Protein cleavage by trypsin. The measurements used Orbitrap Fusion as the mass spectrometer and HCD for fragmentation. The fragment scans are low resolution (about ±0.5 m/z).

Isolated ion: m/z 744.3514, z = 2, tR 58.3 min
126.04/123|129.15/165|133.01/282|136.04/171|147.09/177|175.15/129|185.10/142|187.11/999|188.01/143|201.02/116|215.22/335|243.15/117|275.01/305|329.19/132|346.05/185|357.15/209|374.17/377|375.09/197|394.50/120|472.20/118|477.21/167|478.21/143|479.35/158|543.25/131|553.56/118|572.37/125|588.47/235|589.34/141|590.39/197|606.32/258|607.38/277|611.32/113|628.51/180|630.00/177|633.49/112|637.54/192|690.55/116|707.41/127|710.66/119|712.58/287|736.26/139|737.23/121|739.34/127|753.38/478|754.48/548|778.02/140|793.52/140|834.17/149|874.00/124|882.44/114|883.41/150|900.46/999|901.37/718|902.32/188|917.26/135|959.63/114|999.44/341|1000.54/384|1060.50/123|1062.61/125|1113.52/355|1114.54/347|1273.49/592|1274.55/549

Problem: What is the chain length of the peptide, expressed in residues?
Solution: Its length is 12 residues.

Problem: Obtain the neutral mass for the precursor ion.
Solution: 1486.688 Da, found by subtracting 1.00728 from the m/z and multiplying the difference by 2.

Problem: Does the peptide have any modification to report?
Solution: Yes, record carbamidomethylation on C3.

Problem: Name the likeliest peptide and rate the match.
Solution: TIC(+57.02)NVFFENSTR
Confidence: 0.99
Not ruled out: none

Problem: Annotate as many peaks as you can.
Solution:
- a2, 187.11
- y7, 900.46
- y7 M+1, 901.37
- y10, 1273.49
- y10 M+1, 1274.55
- y6, 753.38
- y9, 1113.52
- y8, 999.44
- b2, 215.22
- y5, 606.32
- b5, 588.47
- b3-H2O, 357.15
- y10 2+, 637.54
- y4, 477.21
- y7-NH3, 883.41
- y1, 175.15
- b4-NH3, 472.20
- b7, 882.44

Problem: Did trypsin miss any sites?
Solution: No.

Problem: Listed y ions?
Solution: y1, y4, y5, y6, y7, y8, y9 and y10.

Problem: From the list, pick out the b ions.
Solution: b2, b5 and b7.